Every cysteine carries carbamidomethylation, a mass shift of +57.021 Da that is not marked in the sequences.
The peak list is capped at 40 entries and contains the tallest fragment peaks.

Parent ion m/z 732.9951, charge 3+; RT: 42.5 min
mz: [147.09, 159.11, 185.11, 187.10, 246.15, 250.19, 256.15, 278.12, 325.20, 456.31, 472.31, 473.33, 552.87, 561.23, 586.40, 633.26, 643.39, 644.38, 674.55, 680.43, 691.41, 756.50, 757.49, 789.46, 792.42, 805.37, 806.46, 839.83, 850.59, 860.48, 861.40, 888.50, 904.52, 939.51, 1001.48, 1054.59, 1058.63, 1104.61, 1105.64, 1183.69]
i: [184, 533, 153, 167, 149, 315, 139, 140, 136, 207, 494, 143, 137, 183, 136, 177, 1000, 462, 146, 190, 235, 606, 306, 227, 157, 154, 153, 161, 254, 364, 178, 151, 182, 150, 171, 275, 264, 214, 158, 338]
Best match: NYDGSWTEWGNMIGNPVEK
Assignment confidence: 0.90
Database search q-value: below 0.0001 | Protein: Sulfurtransferase (Nmar_0441, A9A5D8) | Protein positions: 263-281 | Species: Nitrosopumilus maritimus | Neutral mass: 2195.963 Da | Order taken from the database: N1-Y2, D3-W9, N11-M12, P16-E18
What each peak is: 147.09 y1, 159.11 imm. W, 250.19 a2, 278.12 b2, 472.31 y4, 473.33 y4 isotope, 561.23 b9-H2O 2+, 586.40 y5, 643.39 y6, 644.38 y6 isotope, 756.50 y7, 757.49 y7 isotope, 1001.48 y9, 1058.63 y10

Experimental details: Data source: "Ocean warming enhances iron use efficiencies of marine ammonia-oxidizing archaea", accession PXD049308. Species sampled: Nitrosopumilus maritimus SCM1. Proteins were subjected to digestion with trypsin. Acquired on Orbitrap Fusion. Fragment m/z values are accurate only to about 0.5.